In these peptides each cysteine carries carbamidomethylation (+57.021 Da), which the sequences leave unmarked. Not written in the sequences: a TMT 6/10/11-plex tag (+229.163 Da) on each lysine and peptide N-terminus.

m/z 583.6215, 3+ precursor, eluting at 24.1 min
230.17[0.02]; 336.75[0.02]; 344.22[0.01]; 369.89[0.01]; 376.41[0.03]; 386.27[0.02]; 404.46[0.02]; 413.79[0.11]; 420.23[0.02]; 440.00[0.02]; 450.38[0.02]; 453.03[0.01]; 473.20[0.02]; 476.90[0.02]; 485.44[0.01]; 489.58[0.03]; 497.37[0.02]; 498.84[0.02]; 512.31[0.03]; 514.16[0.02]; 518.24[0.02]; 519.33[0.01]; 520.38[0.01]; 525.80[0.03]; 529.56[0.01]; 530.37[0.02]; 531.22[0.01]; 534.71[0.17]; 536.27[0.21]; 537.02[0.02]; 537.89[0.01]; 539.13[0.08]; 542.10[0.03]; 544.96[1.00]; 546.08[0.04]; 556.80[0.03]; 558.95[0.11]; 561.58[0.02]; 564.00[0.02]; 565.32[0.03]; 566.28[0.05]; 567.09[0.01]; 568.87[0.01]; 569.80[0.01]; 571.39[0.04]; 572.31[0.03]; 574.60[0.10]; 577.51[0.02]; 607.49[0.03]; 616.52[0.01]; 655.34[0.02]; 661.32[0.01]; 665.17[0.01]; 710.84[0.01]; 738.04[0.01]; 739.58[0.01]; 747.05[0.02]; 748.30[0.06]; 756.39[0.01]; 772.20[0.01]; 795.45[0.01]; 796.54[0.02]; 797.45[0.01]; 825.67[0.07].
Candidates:
1. VVNITS[+79.9663]PGHDASSR (prob. 95%)
Mods: phosphorylation on S6
Precursor error: -1.7 ppm
Intensity explained: 9%
Backbone bonds with an ion: 3 of 13
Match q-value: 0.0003
Stretches of unproven order: V1-S6, P7-G8, H9-D10, A11-R14
What each peak is: y4 at 420.23; y6^2+ at 336.75; y8^2+ at 413.79; b9-H3PO4^2+ at 558.95

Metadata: Sample organism: Homo sapiens. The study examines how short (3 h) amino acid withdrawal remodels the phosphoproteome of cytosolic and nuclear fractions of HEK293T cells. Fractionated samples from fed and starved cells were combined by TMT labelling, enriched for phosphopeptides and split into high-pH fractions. Recorded for this sample: strain: HEK293T; material: cells; extract: phosphopeptide enrichment (Fe-NTA); fraction: 5. Proteins were digested with trypsin. Instrument and fragmentation method: Orbitrap Fusion Lumos, CID. Fragment tolerance: 0.5 m/z.